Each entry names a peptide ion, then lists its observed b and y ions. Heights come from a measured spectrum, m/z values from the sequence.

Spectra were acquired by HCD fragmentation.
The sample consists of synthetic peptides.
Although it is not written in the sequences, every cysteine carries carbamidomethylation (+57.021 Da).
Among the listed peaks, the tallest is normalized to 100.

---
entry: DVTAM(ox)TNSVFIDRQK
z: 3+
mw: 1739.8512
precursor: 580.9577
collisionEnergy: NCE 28
m_z: [147.113, 215.103, 216.140, 275.171, 316.150, 330.195, 403.730, 431.272, 546.299, 553.801, 604.325, 659.383, 677.843, 713.361, 763.885, 806.452, 813.419, 905.520, 992.552, 1106.595, 1207.643]
height: [6, 28, 2, 1, 5, 1, 3, 6, 7, 4, 18, 4, 43, 34, 100, 15, 3, 3, 2, 2, 3]
ann: ["y1", "b2", "y3(2+)", "y2", "b3", "y5(2+)", "y6(2+)", "y3", "y4", "y9(2+)", "y10(2+)", "y5", "y11(2+)", "y12(2+)", "y13(2+)", "y6", "y14(2+)", "y7", "y8", "y9", "y10"]

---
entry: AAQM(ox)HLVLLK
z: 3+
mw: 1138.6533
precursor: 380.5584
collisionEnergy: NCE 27
m_z: [143.081, 147.113, 260.197, 361.750, 373.281, 435.267, 472.349, 499.297, 534.815, 555.234, 585.433, 722.492, 767.387, 869.528, 880.471]
height: [57, 100, 53, 22, 40, 33, 28, 9, 59, 3, 21, 30, 4, 12, 3]
ann: ["b2", "y1", "y2", "y6(2+)", "y3", "y7(2+)", "y4", "y8(2+)", "y9(2+)", "b5", "y5", "y6", "b7", "y7", "b8"]

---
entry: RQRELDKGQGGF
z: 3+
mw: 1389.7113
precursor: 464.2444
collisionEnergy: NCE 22
m_z: [166.086, 221.138, 223.108, 280.129, 285.659, 342.201, 399.714, 463.762, 492.273, 556.302, 584.813, 593.304, 613.323, 617.812]
height: [55, 8, 19, 11, 10, 3, 32, 37, 15, 71, 45, 12, 100, 4]
ann: ["y1", "b3(2+)", "y2", "y3", "b4(2+)", "b5(2+)", "b6(2+)", "b7(2+)", "b8(2+)", "b9(2+)", "b10(2+)", "y6", "b11(2+)", "y11(2+)"]

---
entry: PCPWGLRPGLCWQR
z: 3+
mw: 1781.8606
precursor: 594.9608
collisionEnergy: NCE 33
m_z: [175.119, 258.091, 489.257, 593.319, 621.830, 714.870, 763.396, 843.411, 916.446]
height: [6, 19, 1, 2, 10, 11, 100, 12, 5]
ann: ["y1", "b2", "y3", "y9(2+)", "y10(2+)", "y11(2+)", "y12(2+)", "y13(2+)", "y7"]

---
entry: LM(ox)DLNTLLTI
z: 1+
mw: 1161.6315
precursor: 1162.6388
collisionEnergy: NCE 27
m_z: [233.150, 261.127, 376.154, 489.238, 603.281, 674.408, 704.328, 817.412, 930.496, 1031.544]
height: [2, 18, 55, 45, 46, 5, 87, 100, 57, 31]
ann: ["y2", "b2", "b3", "b4", "b5", "y6", "b6", "b7", "b8", "b9"]